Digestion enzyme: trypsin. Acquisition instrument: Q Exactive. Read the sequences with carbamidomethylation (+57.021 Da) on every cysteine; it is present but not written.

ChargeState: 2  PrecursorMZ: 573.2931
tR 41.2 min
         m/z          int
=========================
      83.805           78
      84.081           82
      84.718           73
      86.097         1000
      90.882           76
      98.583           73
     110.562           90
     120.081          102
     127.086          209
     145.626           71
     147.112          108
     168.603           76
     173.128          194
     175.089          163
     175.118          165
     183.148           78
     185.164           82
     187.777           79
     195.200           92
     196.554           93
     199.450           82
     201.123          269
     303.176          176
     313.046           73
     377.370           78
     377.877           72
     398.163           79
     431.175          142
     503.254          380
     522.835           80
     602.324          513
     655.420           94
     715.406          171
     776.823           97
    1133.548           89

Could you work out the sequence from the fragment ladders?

The precursor has m/z 573.2931 and charge 2+, which gives a neutral mass of 1144.572 Da.

y series | from C-terminus | start H2O + H+ (19.018):
y1 175.118: +156.100 = R
y2 303.176: +128.058 = Q
y4 503.254: +200.078 = possibly A + E (order not shown)
y5 602.324: +99.070 = V
y6 715.406: +113.082 = L/I
Going from the last y ion to the whole peptide (MH+): 430.17 = an unresolved gap

b series read N-terminus first; origin at a proton (1.007):
b2 201.123: +200.116 = possibly L/I + S, or T + V (order not shown)
b4 431.175: +230.052 = perhaps D + D

These steps get as far as [200.116 Da][230.052 Da]LV[200.078 Da]QR, leaving the gaps open. Any L could be I.

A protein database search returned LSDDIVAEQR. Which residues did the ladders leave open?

The gap of 200.116 is LS, calculated 200.116.
The gap of 230.052 is DD, calculated 230.054.
The gap of 200.078 is AE, calculated 200.080.
Its calculated mass is 1144.572 Da, and the precursor gives 1144.572.

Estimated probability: 99%
What each peak is: 86.10 immonium L/I, 173.13 a2, 175.12 y1, 201.12 b2, 303.18 y2, 431.18 b4, 503.25 y4, 602.32 y5, 715.41 y6